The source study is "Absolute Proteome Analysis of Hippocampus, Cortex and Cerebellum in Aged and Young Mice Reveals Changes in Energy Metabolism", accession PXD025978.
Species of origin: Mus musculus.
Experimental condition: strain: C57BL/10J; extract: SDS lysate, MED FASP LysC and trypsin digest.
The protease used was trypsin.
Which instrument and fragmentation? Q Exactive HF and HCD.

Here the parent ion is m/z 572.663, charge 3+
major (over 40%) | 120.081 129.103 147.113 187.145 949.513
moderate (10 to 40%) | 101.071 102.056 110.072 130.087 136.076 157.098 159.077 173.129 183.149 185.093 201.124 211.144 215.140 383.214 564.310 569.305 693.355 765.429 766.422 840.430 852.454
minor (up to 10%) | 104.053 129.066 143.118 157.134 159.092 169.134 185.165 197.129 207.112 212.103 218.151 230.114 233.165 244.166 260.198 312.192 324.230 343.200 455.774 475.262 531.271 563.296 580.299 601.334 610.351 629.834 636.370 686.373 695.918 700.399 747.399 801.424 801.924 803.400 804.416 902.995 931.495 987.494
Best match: TLQTPLLPSPVADHVK
Probability correct: 90%
Molecular formula: C78H130N20O23 | Monoisotopic mass: 1714.9618 Da | Share of listed intensity explained: 43% | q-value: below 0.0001 | Source protein: Erythrocyte membrane protein band 4.1 like 4b (Epb41l4b, A2ALK6) | Position in protein: 589-604 | Organism: Mus musculus
Fragment assignments:
ion	m/z
y1	147.113
y5	569.305
y7	765.429
y7++	383.214
y8	852.454
y9	949.513
y9++	475.262
b2	215.140
b3	343.200
y1-H2O	129.103
y1-NH3	130.087
y9-H2O	931.495
b2-H2O	197.129
b6-H2O	636.370
a2	187.145
int TPL	312.192
int PLL	324.230
immonium Q	101.071
immonium H	110.072